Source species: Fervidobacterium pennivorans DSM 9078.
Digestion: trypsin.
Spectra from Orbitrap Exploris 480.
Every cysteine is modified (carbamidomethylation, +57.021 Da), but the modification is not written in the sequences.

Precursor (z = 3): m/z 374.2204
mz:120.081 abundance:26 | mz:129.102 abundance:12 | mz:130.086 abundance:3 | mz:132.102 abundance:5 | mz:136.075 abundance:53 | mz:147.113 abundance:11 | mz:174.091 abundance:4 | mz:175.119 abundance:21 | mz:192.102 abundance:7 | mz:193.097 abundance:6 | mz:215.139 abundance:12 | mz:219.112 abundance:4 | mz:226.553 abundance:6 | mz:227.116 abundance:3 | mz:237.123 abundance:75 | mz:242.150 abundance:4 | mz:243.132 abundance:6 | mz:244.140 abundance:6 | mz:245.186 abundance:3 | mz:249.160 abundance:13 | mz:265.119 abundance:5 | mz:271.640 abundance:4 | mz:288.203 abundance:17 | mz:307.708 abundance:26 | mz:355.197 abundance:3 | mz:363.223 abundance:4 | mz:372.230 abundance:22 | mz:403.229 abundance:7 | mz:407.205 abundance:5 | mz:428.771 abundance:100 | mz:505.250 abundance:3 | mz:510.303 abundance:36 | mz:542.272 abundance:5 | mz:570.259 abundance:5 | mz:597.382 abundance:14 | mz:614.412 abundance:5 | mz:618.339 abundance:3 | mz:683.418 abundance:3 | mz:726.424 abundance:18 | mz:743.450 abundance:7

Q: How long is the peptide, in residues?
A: 9 residues in total.

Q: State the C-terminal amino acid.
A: R (arginine).

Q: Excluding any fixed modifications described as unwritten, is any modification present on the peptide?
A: No reportable modification.

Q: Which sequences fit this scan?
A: TYIEGLRLR
Confidence: 99%

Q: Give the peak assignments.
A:
  136.075 Imm-Y
  175.119 y1
  215.139 int(IE-CO)
  237.123 a2
  243.132 int(IE)
  265.119 b2
  288.203 y2
  307.708 y5^2
  363.223 y6-H2O^2
  372.230 y6^2
  428.771 y7^2
  510.303 y8^2
  597.382 y5-NH3
  614.412 y5
  726.424 y6-NH3
  743.450 y6

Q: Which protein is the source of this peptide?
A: Uncharacterized protein (Ferpe_1343, H9UD27), residues 372 to 380.

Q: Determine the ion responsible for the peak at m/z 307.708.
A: Identity of m/z 307.708: y5^2 - the last 5 residues (GLRLR), charge 2+.